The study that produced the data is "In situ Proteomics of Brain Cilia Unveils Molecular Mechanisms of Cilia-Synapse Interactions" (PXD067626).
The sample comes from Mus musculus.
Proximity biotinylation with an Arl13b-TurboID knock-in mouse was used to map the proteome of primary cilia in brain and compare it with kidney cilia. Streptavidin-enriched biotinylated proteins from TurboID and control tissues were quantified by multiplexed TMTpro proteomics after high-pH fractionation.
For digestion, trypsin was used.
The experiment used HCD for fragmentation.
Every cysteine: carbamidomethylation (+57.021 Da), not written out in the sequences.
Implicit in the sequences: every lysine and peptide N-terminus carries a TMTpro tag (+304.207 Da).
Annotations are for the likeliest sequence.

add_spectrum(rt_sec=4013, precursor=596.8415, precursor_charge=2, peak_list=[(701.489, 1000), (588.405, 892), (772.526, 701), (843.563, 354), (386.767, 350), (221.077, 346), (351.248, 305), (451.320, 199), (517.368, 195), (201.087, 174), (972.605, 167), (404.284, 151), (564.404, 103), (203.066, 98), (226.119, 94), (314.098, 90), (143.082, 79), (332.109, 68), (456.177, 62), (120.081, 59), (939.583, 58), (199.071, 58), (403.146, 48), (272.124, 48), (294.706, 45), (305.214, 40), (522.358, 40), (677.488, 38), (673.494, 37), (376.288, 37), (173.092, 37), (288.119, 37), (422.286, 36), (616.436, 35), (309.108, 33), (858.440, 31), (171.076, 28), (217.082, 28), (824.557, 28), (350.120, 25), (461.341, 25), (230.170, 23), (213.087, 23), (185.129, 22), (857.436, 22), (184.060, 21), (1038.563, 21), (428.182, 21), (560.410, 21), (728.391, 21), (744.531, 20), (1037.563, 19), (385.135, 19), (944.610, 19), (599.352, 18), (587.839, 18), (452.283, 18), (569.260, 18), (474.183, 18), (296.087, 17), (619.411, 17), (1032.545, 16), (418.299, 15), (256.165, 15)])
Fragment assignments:
  701.49 b(4)
  588.41 b(3)
  772.53 b(5)
  843.56 b(6)
  221.08 y(2)
  517.37 b(2)
  201.09 int AE
  972.61 b(7)
  404.28 b(1)
  203.07 y(2)-H2O
  143.08 int AA
  332.11 y(3)-H2O
  199.07 int ES-H2O
  403.15 y(4)-H2O
  272.12 int AAE
  305.21 intact tag
  673.49 a(4)
  376.29 a(1)
  173.09 int AE-CO
  288.12 int AES
  217.08 int ES
  350.12 y(3)
  185.13 int LA
  560.41 a(3)
  744.53 a(5)
  944.61 a(7)
  587.84 prec-H2O^2
  474.18 y(5)-H2O
  256.17 int ALA
Sequence: VLALAAESD
Certainty: 99%
Runners-up: nothing close
PTMs: only the fixed ones | Formula: C46[13C]7H90N10[15N]2O18 | Intensity explained: 71% | Bond coverage: 7 of 8 | Peptide ends: one end was not made by the enzyme | Stretches of unproven order: S8-D9